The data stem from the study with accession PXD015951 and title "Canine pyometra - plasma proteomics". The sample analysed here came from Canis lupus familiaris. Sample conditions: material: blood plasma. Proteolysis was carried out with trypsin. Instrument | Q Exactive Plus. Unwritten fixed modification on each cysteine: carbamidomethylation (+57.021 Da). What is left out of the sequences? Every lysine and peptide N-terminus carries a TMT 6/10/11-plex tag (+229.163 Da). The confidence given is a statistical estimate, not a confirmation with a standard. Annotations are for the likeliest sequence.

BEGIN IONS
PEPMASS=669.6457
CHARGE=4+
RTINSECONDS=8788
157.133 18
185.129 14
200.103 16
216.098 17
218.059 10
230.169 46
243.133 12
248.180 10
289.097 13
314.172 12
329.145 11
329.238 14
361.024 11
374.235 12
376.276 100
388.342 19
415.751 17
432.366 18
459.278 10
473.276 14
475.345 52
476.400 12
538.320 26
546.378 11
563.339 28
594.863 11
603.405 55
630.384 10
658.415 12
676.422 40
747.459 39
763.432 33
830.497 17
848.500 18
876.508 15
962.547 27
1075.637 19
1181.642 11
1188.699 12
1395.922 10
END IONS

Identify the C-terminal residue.
The residue is lysine (K).

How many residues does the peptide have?
It has 21 residues.

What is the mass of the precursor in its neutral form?
2674.554 Da. Working: subtract the proton mass 1.00728 from the m/z, then multiply by 4.

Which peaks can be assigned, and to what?
376.28 y1
603.41 y4
475.35 y2
230.17 cleaved tag
676.42 b4
747.46 b5
763.43 y5
563.34 b3
962.55 b7
1075.64 b8
848.50 b6
157.13 int LA-CO
830.50 b6-H2O
216.10 int TN
200.10 int AQ
876.51 y6
329.24 b1
185.13 int LA
289.10 int CGA
658.42 b4-H2O
1188.70 b9
314.17 int AIE
243.13 int IE
546.38 y3
329.15 int EAQ
218.06 int CG

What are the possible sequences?
VFSLATNLIAIEAQVLCGAVK 99%